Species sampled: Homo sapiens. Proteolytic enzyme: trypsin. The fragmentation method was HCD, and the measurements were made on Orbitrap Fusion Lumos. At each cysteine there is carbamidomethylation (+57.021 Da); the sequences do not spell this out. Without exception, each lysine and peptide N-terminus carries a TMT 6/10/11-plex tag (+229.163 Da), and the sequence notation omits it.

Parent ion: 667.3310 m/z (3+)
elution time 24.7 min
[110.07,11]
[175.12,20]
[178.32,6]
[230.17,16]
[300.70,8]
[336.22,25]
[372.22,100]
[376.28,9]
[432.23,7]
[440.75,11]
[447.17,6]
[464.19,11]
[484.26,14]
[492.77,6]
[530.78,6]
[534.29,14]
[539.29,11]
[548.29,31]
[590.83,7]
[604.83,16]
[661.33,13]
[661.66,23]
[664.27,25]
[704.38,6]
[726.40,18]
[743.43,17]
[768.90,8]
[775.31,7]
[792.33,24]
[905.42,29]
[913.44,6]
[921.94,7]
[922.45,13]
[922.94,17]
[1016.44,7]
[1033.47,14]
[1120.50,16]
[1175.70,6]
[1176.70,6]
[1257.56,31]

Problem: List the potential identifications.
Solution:
1. LREDHSQLQAECER, very high, 99%

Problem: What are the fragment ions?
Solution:
m/z 110.07: H immonium
m/z 175.12: y1
m/z 230.17: intact tag
m/z 372.22: b4^2
m/z 432.23: b5-17^2
m/z 440.75: b5^2
m/z 447.17: y3-17
m/z 464.19: y3
m/z 484.26: b6^2
m/z 539.29: b7-18^2
m/z 548.29: b7^2
m/z 604.83: b8^2
m/z 661.33: precursor-18^3
m/z 661.66: precursor-17^3
m/z 664.27: y5
m/z 704.38: b10^2
m/z 726.40: b4-17
m/z 743.43: b4
m/z 768.90: b11^2
m/z 775.31: y6-17
m/z 792.33: y6
m/z 905.42: y7
m/z 913.44: b13^2
m/z 1016.44: y8-17
m/z 1033.47: y8
m/z 1120.50: y9
m/z 1257.56: y10

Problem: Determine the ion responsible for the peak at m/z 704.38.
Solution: m/z 704.38 is labelled b10^2, which refers to the first 10 residues (LREDHSQLQA), charge 2+.

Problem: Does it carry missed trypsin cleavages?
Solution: Number missed: 1, directly after R2.

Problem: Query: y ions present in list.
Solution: y1, y3, y5, y6, y7, y8, y9 and y10.